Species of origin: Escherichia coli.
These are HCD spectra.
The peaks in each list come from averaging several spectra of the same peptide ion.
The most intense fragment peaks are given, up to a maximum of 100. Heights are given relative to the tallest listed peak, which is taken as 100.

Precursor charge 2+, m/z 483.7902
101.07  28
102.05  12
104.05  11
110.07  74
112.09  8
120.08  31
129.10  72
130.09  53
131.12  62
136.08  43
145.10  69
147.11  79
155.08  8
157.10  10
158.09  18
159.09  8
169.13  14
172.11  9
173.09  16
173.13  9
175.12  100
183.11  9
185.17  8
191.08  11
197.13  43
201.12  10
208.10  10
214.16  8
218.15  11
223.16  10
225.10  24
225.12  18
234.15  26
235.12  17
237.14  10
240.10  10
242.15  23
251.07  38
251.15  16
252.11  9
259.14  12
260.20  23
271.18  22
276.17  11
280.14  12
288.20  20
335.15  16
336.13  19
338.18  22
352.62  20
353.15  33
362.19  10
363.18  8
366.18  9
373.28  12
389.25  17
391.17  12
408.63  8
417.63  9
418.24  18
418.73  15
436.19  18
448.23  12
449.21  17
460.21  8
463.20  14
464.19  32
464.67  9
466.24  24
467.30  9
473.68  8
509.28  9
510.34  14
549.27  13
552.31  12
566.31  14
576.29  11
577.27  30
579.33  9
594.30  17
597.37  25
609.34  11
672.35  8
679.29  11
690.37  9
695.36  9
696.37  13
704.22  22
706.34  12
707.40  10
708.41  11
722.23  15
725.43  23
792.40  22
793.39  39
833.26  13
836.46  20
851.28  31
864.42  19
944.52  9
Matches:
1. LQQSHLLK, probability 99%
Modifications: none | Theoretical neutral mass: 965.5658 Da | Share of listed intensity explained: 34% | Protein match: Large ribosomal subunit protein uL29 (rpmC, P0A7M6) | Order taken from the database: L1-Q2
Ion assignments:
101.07  immonium Q
110.07  immonium H
129.10  y1-H2O
130.09  y1-NH3
147.11  y1
214.16  a2
225.12  b2-NH3
242.15  b2
260.20  y2
335.15  int(QSH-H2O)
338.18  int(SHL)
353.15  int(QSH)
373.28  y3
418.24  y7-H2O²⁺
418.73  y7-NH3²⁺
466.24  int(QSHL)
510.34  y4
566.31  a5
576.29  b5-H2O
577.27  b5-NH3
594.30  b5
597.37  y5
708.41  y6-NH3
725.43  y6
836.46  y7-NH3